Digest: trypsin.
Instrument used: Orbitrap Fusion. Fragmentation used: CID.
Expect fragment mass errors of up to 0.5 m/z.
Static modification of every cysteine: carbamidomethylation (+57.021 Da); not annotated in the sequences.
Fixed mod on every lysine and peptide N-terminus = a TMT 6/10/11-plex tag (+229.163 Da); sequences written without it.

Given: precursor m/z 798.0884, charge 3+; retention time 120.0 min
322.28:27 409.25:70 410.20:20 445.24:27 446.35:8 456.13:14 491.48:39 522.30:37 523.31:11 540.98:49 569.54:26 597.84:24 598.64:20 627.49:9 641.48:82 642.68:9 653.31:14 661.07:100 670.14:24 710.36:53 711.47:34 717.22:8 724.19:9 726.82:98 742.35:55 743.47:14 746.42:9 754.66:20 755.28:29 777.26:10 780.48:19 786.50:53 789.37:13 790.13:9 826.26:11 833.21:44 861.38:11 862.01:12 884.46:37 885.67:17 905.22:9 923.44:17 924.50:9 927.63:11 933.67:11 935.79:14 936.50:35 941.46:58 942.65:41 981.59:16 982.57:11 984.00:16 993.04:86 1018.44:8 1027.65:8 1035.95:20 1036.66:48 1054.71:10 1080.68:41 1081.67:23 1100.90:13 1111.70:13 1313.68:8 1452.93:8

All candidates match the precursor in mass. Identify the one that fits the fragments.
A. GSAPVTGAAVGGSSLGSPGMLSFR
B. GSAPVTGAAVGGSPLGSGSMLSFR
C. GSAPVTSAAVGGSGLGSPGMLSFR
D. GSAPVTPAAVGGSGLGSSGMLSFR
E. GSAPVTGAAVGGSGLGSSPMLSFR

GSAPVTPAAVGGSGLGSSGMLSFR, choice D.

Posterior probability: 0.99
Fragment annotation:
* 322.28 = y(2)
* 409.25 = y(3)
* 410.20 = y(3) M+1
* 445.24 = b(3)
* 446.35 = b(3) M+1
* 491.48 = b(9) 2+
* 522.30 = y(4)
* 523.31 = y(4) M+1
* 540.98 = b(10) 2+
* 569.54 = b(11) 2+
* 597.84 = b(12) 2+
* 641.48 = b(13) 2+ or b(5)
* 653.31 = y(5)
* 661.07 = b(14)-H2O 2+
* 670.14 = b(14) 2+
* 710.36 = y(6)
* 726.82 = b(15) 2+
* 742.35 = b(6) or y(16) 2+
* 755.28 = b(16) 2+
* 777.26 = y(17) 2+
* 780.48 = y(7)-NH3
* 826.26 = y(18) 2+
* 833.21 = b(18)-H2O 2+
* 884.46 = y(8)
* 923.44 = y(9)-H2O
* 924.50 = y(9)-H2O M+1
* 941.46 = y(9)
* 942.65 = y(9) M+1
* 981.59 = b(9)
* 982.57 = b(9) M+1
* 1035.95 = b(22) 2+
* 1080.68 = b(10)
* 1081.67 = b(10) M+1
* 1111.70 = y(11)